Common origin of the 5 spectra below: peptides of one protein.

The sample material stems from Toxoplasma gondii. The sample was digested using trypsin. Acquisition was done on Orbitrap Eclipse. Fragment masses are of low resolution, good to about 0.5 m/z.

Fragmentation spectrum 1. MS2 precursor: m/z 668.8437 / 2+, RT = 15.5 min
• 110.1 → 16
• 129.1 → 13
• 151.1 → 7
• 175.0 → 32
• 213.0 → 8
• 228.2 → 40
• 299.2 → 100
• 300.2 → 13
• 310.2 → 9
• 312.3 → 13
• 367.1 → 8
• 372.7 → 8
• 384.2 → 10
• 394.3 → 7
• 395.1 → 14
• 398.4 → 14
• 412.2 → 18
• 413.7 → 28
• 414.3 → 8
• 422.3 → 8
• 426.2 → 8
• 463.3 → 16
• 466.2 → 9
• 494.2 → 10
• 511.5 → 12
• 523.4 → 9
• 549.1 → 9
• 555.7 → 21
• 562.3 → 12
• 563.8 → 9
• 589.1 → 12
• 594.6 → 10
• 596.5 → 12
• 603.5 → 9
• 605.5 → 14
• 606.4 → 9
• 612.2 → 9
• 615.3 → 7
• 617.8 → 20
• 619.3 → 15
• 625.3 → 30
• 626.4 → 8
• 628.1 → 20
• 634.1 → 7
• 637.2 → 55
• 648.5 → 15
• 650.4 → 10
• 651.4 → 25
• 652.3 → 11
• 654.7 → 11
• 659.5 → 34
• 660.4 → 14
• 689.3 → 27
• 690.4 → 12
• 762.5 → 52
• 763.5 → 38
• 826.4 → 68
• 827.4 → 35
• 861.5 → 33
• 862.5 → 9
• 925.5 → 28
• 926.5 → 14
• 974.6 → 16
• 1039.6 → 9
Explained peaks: y1 +R at 175.0, y2 +H at 312.3, y5 +TEM(+15.99) at 689.3, y6 +H at 826.4, y6^2 at 413.7, y7 +V at 925.5, y7^2 at 463.3, b2 +LN at 228.2, b3 +A at 299.2, b4 +L at 412.2, b6 +VH at 648.5, b4-H2O at 394.3, b8-NH3 at 861.5, a4 at 384.2, precursor-H2O^2 at 659.5, Imm-H at 110.1, y5 M+1 at 690.4, y6 M+1 at 827.4, b8-NH3 M+1 at 862.5, y7 M+1 at 926.5
Peptide call: LNALVHTEM(+15.99)HR 99%

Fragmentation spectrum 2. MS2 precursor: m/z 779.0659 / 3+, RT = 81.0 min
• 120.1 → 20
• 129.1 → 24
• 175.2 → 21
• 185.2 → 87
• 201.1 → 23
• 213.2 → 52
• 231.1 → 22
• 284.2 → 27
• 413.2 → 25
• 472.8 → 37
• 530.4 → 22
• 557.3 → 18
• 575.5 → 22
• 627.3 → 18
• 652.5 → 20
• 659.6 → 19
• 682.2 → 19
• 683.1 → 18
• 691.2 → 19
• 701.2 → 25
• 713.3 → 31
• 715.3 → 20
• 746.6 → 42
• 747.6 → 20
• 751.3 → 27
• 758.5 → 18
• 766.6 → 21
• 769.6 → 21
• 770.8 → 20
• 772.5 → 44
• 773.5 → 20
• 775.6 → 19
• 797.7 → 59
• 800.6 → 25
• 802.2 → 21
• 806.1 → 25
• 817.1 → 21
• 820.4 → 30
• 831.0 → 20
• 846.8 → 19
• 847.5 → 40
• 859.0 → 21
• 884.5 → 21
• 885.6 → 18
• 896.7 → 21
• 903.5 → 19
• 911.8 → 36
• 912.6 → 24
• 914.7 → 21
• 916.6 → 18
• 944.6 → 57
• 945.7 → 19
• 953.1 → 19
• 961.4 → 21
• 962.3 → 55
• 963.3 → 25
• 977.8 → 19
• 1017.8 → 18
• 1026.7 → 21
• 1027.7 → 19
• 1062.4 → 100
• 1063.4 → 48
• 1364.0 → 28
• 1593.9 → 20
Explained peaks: y5 at 575.5, y12^2 at 682.2, y14 +TE at 1593.9, y14^2 at 797.7, y15^2 +V at 846.8, y16^2 +E at 911.8, y17^2 +T at 962.3, y18^2 +E at 1026.7, b2 +VL at 213.2, b3 +A at 284.2, b4 +E at 413.2, y1-H2O at 129.1, y2-NH3 at 201.1, y5-H2O at 557.3, y6-H2O at 713.3, y17-H2O^2 at 953.1, a2 at 185.2, b14^2 or y13^2 at 746.6, y19^2 or y9 at 1062.4, Imm-F at 120.1
Peptide call: VLAETEVTEGDESMLRPFLAK 99%

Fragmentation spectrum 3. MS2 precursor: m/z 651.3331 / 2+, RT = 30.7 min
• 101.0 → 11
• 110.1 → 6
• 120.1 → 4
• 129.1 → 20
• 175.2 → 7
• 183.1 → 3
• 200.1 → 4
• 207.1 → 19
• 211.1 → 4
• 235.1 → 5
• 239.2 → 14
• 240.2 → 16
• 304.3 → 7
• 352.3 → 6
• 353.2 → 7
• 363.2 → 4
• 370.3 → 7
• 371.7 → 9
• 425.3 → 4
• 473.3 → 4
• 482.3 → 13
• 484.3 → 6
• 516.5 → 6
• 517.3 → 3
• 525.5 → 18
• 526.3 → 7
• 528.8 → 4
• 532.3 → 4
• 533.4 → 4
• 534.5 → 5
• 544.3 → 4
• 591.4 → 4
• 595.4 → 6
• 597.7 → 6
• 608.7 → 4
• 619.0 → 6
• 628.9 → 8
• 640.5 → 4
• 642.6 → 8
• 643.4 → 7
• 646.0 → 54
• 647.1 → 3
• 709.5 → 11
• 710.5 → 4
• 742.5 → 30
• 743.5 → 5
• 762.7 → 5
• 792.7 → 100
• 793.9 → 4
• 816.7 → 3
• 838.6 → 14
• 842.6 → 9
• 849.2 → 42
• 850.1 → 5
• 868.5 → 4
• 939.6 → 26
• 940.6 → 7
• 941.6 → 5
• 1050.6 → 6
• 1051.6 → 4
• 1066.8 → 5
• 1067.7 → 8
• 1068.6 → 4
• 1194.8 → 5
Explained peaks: y1 +R at 175.2, y3 +HL at 425.3, y4 +G at 482.3, y5 +I at 595.4, y6 +N at 709.5, y7 +E at 838.6, y8 +T at 939.6, y9 +Q at 1067.7, y9^2 at 534.5, b2 +SF at 235.1, b3 +Q at 363.2, y9-NH3 at 1050.6, y9-H2O^2 at 525.5, a2 at 207.1, precursor-H2O^2 at 642.6, Imm-H at 110.1, Imm-F at 120.1, y6 M+1 at 710.5, y8 M+1 at 940.6, y9-NH3 M+1 at 1051.6, y9 M+1 at 1068.6
Peptide call: SFQTENIGHLR 99%

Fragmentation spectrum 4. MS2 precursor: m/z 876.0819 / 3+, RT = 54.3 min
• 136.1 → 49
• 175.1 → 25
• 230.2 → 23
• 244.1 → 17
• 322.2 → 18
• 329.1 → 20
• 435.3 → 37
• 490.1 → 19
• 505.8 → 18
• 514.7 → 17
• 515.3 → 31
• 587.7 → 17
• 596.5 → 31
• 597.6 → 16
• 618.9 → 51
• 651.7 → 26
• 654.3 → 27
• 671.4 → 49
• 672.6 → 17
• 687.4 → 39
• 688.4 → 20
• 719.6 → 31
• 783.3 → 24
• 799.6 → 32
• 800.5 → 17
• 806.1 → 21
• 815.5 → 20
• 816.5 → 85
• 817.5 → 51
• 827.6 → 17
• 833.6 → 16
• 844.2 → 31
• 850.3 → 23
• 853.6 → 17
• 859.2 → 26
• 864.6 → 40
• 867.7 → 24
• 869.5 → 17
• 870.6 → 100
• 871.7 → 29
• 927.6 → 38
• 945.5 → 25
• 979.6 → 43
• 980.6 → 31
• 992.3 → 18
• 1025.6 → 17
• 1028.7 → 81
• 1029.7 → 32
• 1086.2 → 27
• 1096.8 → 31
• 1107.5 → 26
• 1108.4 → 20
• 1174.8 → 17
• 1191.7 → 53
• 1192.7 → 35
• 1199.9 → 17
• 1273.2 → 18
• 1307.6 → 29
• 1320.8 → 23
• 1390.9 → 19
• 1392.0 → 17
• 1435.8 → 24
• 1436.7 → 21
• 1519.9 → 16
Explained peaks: y1 +R at 175.1, y2 +F at 322.2, y3 +I at 435.3, y5 +HV at 671.4, y6 +Q at 799.6, y7 +Q at 927.6, y8 +T at 1028.7, y9 +Y at 1191.7, y9^2 at 596.5, y11 +AQ at 1390.9, y12 +E at 1519.9, b3 +RGD at 329.1, b5 +SV at 515.3, b7 +GD at 687.4, b8 +E at 816.5, b9 +Y at 979.6, b10 +Q at 1107.5, b11^2 +E at 618.9, b12 +A at 1307.6, b12^2 at 654.3, b13 +Q at 1435.8, b15^2 +YT at 850.3, b19^2 at 1096.8, y13-H2O^2 at 815.5, Imm-Y at 136.1, y5 M+1 at 672.6, b7 M+1 at 688.4, y6 M+1 at 800.5, b8 M+1 at 817.5, b9 M+1 at 980.6, y8 M+1 at 1029.7, b10 M+1 at 1108.4, y9 M+1 at 1192.7, y11 M+1 at 1392.0, b13 M+1 at 1436.7
Peptide call: RGDSVGDEYQEAQYTQQHVIFR 99%

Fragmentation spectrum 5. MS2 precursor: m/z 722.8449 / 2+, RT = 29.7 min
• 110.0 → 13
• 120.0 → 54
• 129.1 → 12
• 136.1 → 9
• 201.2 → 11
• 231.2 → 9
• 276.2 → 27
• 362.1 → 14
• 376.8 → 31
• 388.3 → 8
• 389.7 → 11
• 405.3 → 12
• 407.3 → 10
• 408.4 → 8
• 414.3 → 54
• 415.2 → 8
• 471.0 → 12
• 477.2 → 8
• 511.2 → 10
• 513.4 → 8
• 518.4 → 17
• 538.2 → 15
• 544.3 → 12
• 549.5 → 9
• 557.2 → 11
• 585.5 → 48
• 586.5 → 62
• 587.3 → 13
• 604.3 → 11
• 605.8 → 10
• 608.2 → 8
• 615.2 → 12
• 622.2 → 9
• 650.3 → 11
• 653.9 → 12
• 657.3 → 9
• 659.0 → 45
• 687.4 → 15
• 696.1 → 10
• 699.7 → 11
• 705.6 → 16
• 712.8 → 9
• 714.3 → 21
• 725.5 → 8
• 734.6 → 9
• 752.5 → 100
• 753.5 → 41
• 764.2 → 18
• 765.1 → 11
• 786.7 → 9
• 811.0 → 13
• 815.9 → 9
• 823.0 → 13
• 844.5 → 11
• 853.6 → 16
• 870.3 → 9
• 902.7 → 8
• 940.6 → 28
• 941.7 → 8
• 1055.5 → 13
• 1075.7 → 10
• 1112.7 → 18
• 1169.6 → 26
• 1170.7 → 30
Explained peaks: y3 +ETR at 405.3, y4 +L at 518.4, y6 +PH at 752.5, y7 +T at 853.6, y8 +S at 940.6, y8^2 at 471.0, y9 +D at 1055.5, y10 +G at 1112.7, y12^2 +FG at 659.0, y13^2 +G at 687.4, b2 +AG at 129.1, y3-NH3 at 388.3, a6 at 477.2, b3 or y2 at 276.2, y11^2 or b12^2 at 585.5, y11 or b12 at 1169.6, Imm-F at 120.0, y6 M+1 at 753.5, y8 M+1 at 941.7
Peptide call: AGFGGDSTPHLETR 99%

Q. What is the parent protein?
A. Uncharacterized protein (TGME49_257370, A0A125YUP8).

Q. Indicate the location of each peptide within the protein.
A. VLAETEVTEGDESMLRPFLAK (472-492), RGDSVGDEYQEAQYTQQHVIFR (493-514), LNALVHTEMHR (777-787), AGFGGDSTPHLETR (797-810), SFQTENIGHLR (821-831).

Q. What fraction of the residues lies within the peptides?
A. Sequence coverage is 7% (79 of 1116 residues).